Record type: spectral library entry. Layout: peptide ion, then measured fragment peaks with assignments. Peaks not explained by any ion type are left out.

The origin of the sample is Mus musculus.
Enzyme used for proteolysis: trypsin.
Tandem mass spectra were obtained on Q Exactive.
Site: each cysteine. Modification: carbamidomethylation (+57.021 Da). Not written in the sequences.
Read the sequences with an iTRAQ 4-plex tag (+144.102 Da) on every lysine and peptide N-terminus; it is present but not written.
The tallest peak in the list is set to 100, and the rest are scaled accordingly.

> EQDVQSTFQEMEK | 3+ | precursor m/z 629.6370
101.07	17	immonium Q
102.06	4	immonium E
104.05	13	immonium M
120.08	51	immonium F
145.11	14	tag ion
240.10	3	internal QE-H2O
246.16	4	a1
258.11	6	internal QE
274.15	8	b1
276.13	8	internal FQ
291.21	50	y1
402.21	10	b2
402.25	18	y2-H2O
420.26	30	y2
517.24	100	b3
551.30	37	y3
588.31	7	a4
616.31	63	b4
662.33	13	y4-H2O
680.34	25	y4
716.37	4	a5
744.36	28	b5
790.39	6	y5-H2O
791.37	21	y5-NH3
808.40	12	y5
813.39	14	b6-H2O
831.39	6	b6
914.43	12	b7-H2O
955.47	6	y6
How sure: secure, 99%